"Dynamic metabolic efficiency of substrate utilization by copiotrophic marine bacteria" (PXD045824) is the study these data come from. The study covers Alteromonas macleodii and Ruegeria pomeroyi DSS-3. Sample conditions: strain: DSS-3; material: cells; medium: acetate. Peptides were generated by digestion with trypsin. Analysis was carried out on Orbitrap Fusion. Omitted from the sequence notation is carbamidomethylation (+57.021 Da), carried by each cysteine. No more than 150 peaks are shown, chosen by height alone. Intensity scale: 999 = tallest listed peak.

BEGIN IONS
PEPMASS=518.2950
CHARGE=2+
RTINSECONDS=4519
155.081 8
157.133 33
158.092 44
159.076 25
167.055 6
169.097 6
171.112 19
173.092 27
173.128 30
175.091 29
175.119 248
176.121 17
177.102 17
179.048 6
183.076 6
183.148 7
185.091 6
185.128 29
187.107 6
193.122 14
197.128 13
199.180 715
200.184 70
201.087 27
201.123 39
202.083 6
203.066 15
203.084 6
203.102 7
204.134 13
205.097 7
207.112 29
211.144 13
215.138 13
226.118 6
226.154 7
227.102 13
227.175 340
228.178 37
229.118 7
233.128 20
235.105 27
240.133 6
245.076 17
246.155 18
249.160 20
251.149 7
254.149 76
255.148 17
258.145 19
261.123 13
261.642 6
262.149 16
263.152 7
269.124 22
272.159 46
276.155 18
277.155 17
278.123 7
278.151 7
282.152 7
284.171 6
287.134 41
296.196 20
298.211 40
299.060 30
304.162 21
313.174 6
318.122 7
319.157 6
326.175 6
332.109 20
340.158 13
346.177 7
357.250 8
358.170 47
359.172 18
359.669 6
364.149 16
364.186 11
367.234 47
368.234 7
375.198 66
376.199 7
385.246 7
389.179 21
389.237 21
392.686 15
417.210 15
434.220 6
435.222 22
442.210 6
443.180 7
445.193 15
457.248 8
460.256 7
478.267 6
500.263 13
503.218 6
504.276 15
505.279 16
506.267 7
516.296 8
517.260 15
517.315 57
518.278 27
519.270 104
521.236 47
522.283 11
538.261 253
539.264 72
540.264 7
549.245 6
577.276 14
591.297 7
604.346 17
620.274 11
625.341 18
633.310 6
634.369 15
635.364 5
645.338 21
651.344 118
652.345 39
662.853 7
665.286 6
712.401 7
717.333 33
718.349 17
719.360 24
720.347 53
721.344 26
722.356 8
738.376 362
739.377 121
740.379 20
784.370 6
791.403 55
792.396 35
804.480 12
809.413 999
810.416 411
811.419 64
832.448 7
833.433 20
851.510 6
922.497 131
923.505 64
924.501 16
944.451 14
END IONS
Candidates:
1. LLASIYAER: very strong, 99%
Mods: none; Formula: C47H78N12O14; Precursor mass error: -0.6 ppm; Intensity explained: 78%; Backbone bonds with an ion: 8 of 8; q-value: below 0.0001; Species: Ruegeria pomeroyi; Observed mass: 1034.575 Da; Residues whose order the peaks leave open: none
What each peak is:
  175.119 y1
  304.162 y2
  375.198 y3
  538.261 y4
  651.344 y5
  326.175 y5++
  738.376 y6
  809.413 y7
  922.497 y8
  227.175 b2
  298.211 b3
  385.246 b4
  158.092 y1-NH3
  287.134 y2-NH3
  358.170 y3-NH3
  521.236 y4-NH3
  261.123 y4-NH3++
  791.403 y7-H2O
  367.234 b4-H2O
  199.180 a2
  357.250 a4
  157.133 internal-LA-CO
  159.076 internal-AS
  173.092 internal-AE-CO
  173.128 internal-SI-CO
  183.076 internal-AE-H2O
  185.128 internal-LA
  201.087 internal-AE
  201.123 internal-SI
  249.160 internal-IY-CO
  254.149 internal-LAS-H2O
  272.159 internal-LAS
  277.155 internal-IY
  346.177 internal-SIY-H2O
  364.149 internal-YAE
  364.186 internal-SIY
  435.222 internal-ASIY
  176.121 y1 iso1
  200.184 a2 iso1
  228.178 b2 iso1
  359.172 y3-NH3 iso1
  368.234 b4-H2O iso1
  376.199 y3 iso1
  539.264 y4 iso1
  540.264 y4 iso2
  652.345 y5 iso1
  739.377 y6 iso1
  740.379 y6 iso2
  810.416 y7 iso1
  811.419 y7 iso2
  923.505 y8 iso1
  924.501 y8 iso2
Further peaks fit a co-eluting peptide: AMKPYQLSDELEK/3 at m/z 517.93, with b2 203.084, y2 276.155, y3 389.237, y4 518.278, b5 591.297, y5 633.310